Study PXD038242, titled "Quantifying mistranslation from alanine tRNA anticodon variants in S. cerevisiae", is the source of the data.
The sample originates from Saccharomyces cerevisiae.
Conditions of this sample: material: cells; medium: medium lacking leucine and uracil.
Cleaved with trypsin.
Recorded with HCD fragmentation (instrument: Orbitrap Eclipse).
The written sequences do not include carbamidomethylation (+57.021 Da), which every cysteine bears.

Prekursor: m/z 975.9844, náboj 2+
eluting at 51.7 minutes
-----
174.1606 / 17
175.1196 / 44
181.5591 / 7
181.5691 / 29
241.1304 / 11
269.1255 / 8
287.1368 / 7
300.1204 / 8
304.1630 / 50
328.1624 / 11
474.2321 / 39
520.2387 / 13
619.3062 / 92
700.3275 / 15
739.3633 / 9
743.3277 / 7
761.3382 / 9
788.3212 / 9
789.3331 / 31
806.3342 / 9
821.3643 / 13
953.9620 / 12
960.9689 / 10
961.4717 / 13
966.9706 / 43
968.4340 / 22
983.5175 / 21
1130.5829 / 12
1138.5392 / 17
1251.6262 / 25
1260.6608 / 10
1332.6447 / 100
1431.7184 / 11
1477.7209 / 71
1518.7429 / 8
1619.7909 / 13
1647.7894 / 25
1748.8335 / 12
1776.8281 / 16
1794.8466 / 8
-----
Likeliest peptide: [+42.0106]-SSTRPELK[+42.0106]FSDVSEER 90%
Modifications: acetylation on the N-terminus and acetylation on K8
Calculated mass: 1949.9330 Da
Matched intensity: 77%
Bonds covered: 10 of 15
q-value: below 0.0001
Protein: DNA mismatch repair protein MSH2 (MSH2, P25847)
Labelled peaks: y1 at 175.1196 | y2 at 304.1630 | y4 at 520.2387 | y5 at 619.3062 | y7 at 821.3643 | y8 at 968.4340 | y9 at 1138.5392 | y10 at 1251.6262 | y12 at 1477.7209 | y12 2+ at 739.3633 | b4 at 474.2321 | b6 at 700.3275 | b8 at 983.5175 | b9 at 1130.5829 | b11 at 1332.6447 | b12 at 1431.7184 | b13 at 1518.7429 | b14 at 1647.7894 | b15 at 1776.8281 | y2-NH3 at 287.1368 | b3-H2O at 300.1204 | a14 at 1619.7909 | a15 at 1748.8335 | p-H2O 2+ at 966.9706